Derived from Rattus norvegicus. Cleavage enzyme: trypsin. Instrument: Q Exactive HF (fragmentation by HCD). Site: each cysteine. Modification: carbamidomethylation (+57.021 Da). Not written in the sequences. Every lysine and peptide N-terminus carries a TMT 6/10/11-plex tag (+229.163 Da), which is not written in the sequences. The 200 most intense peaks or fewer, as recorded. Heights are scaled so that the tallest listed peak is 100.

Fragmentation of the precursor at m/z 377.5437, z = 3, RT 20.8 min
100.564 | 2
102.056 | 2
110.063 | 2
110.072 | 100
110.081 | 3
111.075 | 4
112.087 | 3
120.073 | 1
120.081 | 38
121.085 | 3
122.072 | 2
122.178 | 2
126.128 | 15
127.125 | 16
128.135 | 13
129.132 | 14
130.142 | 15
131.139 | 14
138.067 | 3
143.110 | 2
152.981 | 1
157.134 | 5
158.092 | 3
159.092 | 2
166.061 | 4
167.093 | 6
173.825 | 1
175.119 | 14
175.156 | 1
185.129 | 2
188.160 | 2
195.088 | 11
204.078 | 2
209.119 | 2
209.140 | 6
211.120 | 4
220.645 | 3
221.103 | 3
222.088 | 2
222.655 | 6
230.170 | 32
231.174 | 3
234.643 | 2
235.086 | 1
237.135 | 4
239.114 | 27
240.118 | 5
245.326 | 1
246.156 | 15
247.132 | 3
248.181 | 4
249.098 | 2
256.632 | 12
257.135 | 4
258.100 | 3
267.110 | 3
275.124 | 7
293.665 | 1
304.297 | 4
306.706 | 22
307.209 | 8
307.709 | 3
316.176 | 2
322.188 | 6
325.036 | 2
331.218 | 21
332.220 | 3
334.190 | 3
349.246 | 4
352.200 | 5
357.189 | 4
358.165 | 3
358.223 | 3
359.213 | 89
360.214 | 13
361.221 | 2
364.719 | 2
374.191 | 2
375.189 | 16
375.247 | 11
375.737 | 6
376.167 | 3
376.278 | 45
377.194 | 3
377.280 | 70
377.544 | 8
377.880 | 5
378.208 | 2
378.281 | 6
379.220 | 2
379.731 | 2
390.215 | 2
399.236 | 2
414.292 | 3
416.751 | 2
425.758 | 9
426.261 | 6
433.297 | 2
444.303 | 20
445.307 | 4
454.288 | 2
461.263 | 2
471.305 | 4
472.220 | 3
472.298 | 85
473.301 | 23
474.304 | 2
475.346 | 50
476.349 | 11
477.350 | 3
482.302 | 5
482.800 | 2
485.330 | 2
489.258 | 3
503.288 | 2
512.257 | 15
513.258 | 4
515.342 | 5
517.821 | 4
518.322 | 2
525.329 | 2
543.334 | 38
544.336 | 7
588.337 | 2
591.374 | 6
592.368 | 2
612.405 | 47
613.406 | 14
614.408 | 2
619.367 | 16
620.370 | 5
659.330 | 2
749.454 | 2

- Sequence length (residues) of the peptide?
  The peptide has 7 residues.

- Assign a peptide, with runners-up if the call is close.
  ELFHEAR
Confidence: probable, 90%

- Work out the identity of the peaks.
  175.119 = y1; 246.156 = y2; 512.257 = y4; 256.632 = y4++; 659.330 = y5; 359.213 = b1; 472.298 = b2; 619.367 = b3; 158.092 = y1-NH3; 357.189 = y3-H2O; 454.288 = b2-H2O; 331.218 = a1; 444.303 = a2; 591.374 = a3; 377.544 = parent+++; 239.114 = internal HE-CO; 249.098 = internal HE-H2O; 267.110 = internal HE; 102.056 = E immonium; 110.072 = H immonium; 112.087 = R-NH3 immonium; 120.081 = F immonium; 230.170 = intact tag; 126.128 = reporter ion; 127.125 = reporter ion; 128.135 = reporter ion; 129.132 = reporter ion; 130.142 = reporter ion; 131.139 = reporter ion; 111.075 = H immonium 13C; 121.085 = F immonium 13C; 231.174 = intact tag 13C; 240.118 = internal HE-CO 13C; 257.135 = y4++ 13C; 332.220 = a1 13C; 360.214 = b1 13C; 361.221 = b1 13C2; 377.880 = parent+++ 13C; 445.307 = a2 13C; 473.301 = b2 13C; 474.304 = b2 13C2; 513.258 = y4 13C; 620.370 = b3 13C

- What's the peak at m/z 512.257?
  The ion observed at m/z 512.257 is y4. It represents the last 4 residues (HEAR), charge 1+.

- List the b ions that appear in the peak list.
  b1, b2 and b3.

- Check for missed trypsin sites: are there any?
  No missed sites.